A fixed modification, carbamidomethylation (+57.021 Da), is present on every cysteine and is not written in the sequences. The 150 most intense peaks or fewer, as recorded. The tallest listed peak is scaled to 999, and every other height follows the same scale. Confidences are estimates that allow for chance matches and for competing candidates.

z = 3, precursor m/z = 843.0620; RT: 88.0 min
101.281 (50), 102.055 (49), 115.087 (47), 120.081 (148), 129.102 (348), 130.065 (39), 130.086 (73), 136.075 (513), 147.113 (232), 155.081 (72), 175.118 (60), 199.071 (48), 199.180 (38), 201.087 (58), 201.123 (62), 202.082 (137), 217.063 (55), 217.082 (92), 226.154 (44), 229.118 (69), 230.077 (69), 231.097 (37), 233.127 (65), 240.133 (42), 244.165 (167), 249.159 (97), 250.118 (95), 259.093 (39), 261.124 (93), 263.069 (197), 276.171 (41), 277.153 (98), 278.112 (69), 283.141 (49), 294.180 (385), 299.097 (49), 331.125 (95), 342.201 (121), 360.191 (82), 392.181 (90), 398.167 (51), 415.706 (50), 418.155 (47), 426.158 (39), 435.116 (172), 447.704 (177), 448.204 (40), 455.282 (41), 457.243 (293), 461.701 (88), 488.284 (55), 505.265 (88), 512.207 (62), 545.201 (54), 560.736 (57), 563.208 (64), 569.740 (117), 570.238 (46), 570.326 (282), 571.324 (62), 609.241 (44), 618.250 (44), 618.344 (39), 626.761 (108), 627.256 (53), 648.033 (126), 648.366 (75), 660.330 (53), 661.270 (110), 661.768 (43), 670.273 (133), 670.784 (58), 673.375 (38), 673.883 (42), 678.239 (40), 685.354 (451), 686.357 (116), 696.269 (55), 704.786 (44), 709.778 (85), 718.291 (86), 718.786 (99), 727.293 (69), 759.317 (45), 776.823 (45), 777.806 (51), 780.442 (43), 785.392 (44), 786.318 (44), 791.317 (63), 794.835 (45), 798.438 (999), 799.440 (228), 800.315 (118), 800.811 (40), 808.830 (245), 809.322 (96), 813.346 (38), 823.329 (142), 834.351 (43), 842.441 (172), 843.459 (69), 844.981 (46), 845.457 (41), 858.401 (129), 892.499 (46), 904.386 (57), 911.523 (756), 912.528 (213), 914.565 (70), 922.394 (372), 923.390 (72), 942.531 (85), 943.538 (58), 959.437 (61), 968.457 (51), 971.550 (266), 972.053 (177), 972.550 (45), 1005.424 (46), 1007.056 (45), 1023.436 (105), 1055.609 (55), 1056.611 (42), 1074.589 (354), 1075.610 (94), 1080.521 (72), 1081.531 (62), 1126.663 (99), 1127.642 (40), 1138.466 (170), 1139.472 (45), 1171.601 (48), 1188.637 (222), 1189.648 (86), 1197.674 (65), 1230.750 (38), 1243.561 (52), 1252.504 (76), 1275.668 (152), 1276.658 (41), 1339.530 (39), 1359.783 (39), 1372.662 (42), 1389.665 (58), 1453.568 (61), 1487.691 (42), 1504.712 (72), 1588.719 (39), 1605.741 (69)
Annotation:
F immonium: 120.081
y1-H2O: 129.102
y1-NH3: 130.086
Y immonium: 136.075
y1: 147.113
b2-CH4SO: 199.071
internal-VT: 201.123
internal-NS: 202.082
internal-TD: 217.082
internal-KP: 226.154
internal-ID: 229.118
internal-DN: 230.077
internal-PY-CO: 233.127
internal-NY-CO: 250.118
internal-PY: 261.124
b2: 263.069
y2-H2O: 276.171
y2-NH3: 277.153
internal-NY: 278.112
y2: 294.180
internal-TDN: 331.125
internal-IID: 342.201
internal-PYV: 360.191
internal-DLY: 392.181
internal-TDNS: 418.155
b4: 435.116
internal-IIDL: 455.282
y3: 457.243
b8 2+: 461.701
internal-KPYV: 488.284
internal-YIID: 505.265
b5-H2O: 545.201
b10-H2O 2+: 560.736
b5: 563.208
b10 2+: 569.740
b10 2+ iso1: 570.238
y4: 570.326
y4 iso1: 571.324
b11-NH3 2+: 618.250
b11 2+: 626.761
b12-H2O 2+: 661.270
b12-H2O 2+ iso1: 661.768
b12 2+: 670.273
y5: 685.354
y5 iso1: 686.357
b13-H2O 2+: 718.291
b13-NH3 2+: 718.786
b13 2+: 727.293
y6: 798.438
y6 iso1: 799.440
b14-NH3 2+: 800.315
b14-NH3 2+ iso1: 800.811
b14 2+: 808.830
b7: 823.329
b8-CH4SO: 858.401
b8-H2O: 904.386
y7: 911.523
y7 iso1: 912.528
b8: 922.394
b8 iso1: 923.390
b9-CH4SO: 959.437
b9-H2O: 1005.424
b9: 1023.436
y8: 1074.589
b10: 1138.466
b10 iso1: 1139.472
y9-NH3: 1171.601
y9: 1188.637
y9 iso1: 1189.648
b11: 1252.504
y10: 1275.668
b12: 1339.530
y11-NH3: 1372.662
b13: 1453.568
y12-NH3: 1487.691
y12: 1504.712
Match: M[+15.9949]DGDKPYVTDNSNYIIDLYFK
Reliability: 99%
Could also be: none in contention
Modifications: oxidation on M1
Molecular formula: C114H167N25O38S
Calculated monoisotopic mass: 2526.1625 Da
Cleavages seen: 17 of 20
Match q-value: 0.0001
Protein's organism: Marchantia polymorpha
Observed mass: 2526.164 Da
Order taken from the database: M1-D2, G3-D4, P6-Y7

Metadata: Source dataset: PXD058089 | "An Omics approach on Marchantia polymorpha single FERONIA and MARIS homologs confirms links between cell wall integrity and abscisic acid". Organism(s): Marchantia polymorpha. Recorded for this sample: run type: fraction series; material: thallus with rhizoids; pooled conditions: Tak-1, Tak-2, Mpfer-1, Mpmri-1; extract: strong cation exchange fractionation; fraction: SCX fraction 7. Protease: trypsin. Mass spectrometer: Q Exactive Plus. Fragmentation method: HCD.